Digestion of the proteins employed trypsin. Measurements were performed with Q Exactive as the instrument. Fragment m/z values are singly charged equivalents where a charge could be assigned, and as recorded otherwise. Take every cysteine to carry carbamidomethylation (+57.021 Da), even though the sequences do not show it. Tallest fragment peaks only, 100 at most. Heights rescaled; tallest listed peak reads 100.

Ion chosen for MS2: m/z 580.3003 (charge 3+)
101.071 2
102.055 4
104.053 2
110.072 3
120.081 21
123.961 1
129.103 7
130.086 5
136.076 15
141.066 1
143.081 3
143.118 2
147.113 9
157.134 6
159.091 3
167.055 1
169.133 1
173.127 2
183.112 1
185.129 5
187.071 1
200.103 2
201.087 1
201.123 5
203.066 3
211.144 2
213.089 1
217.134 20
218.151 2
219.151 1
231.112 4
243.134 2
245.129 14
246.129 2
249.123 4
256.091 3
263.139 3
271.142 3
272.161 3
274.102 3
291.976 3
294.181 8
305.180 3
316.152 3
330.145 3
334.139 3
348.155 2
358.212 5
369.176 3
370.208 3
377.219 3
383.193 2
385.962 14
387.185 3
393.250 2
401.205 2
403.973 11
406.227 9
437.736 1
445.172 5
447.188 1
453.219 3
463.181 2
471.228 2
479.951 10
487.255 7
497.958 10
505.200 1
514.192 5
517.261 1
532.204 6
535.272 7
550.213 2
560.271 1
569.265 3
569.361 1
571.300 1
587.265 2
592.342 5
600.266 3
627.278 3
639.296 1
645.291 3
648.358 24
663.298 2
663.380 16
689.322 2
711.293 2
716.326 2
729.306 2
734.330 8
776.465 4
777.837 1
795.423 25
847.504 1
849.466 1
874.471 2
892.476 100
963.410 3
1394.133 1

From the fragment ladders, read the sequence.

The precursor sits at m/z 580.3003 with charge 3+, so the neutral mass is 1737.879 Da.

From a start of water plus a proton (19.018), the y ions read from the C-terminal end:
y1 147.113: +128.095 = K
y2 218.151: +71.038 = A
y3 305.180: +87.029 = S
y4 406.227: +101.047 = T
y5 535.272: +129.045 = E
y6 648.358: +113.086 = L/I
y7 795.423: +147.065 = F
y8 892.476: +97.053 = P
From the last y ion to the intact peptide (MH+): 846.41 = a stretch that the mass alone does not identify

From a start of one proton (1.007), the b ions read from the N-terminal end:
b? 348.155: +347.148 = a stretch that the mass alone does not identify
b? 463.181: +115.026 = D
b? 550.213: +87.032 = S
b? 663.298: +113.085 = L/I
b? 734.330: +71.032 = A

From b 734.330, y 892.476 and the neutral mass: 113.09 = L/I

Combined: [347.148 Da]DSLALPFLETSAK. These steps give only the mass of each gap. Read L as L or I.

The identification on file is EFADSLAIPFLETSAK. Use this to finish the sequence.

EFA accounts for the 347.148 gap (calc. 347.148).
Peptide mass: 1737.883 Da (calculated).

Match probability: 0.99
Annotation:
147.11 y1
218.15 y2
305.18 y3
406.23 y4
535.27 y5
648.36 y6
795.42 y7
892.48 y8
348.16 b3
463.18 b4
550.21 b5
663.30 b6
734.33 b7
129.10 y1-18
130.09 y1-17
201.12 y2-17
517.26 y5-18
874.47 y8-18
437.74 y8-18^2
330.15 b3-18
445.17 b4-18
532.20 b5-18
645.29 b6-18
716.33 b7-18
102.06 a1
249.12 a2
157.13 internal LA-28
185.13 internal LA
187.07 internal AD
203.07 internal DS
211.14 internal IP
217.13 internal PF-28
243.13 internal LE
245.13 internal PF
256.09 internal ADS-18
272.16 internal SLA
274.10 internal ADS
316.15 internal DSL
334.14 internal FAD
358.21 internal IPF
387.19 internal ADSL
487.26 internal PFLE
120.08 imm. F